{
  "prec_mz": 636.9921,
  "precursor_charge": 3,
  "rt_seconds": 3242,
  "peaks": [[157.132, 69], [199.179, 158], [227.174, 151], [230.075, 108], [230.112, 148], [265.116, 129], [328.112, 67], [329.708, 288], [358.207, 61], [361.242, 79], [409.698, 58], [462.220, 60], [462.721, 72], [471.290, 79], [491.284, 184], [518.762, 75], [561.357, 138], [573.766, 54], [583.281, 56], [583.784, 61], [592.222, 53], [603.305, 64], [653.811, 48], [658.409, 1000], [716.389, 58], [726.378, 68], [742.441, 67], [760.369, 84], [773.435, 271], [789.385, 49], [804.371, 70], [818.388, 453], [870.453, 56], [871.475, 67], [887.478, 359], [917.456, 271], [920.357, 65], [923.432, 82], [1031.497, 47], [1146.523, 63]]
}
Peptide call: ILYMTD[Carbamidomethyl]EVNDPSLTIK 25%; or ILYMTDE[Carbamidomethyl]VNDPSLTIK 25%; or ILYM[Carbamidomethyl]TDEVNDPSLTIK 20%; or [Carbamidomethyl]-ILYMTDEVNDPSLTIK 10%
Same sequence; the site is what is uncertain.
What each peak is, taking the likeliest candidate:
- a2, 199.18
- b2, 227.17
- internal ND, 230.08
- y6++, 329.71
- y3, 361.24
- y5, 561.36
- y6, 658.41
- y13++, 760.37
- y7, 773.44
- y8-NH3, 870.45
- y8, 887.48

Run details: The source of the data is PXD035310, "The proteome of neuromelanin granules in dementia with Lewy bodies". Organism(s): Homo sapiens. enzyme=trypsin. Run on Orbitrap Fusion Lumos, fragmented with HCD.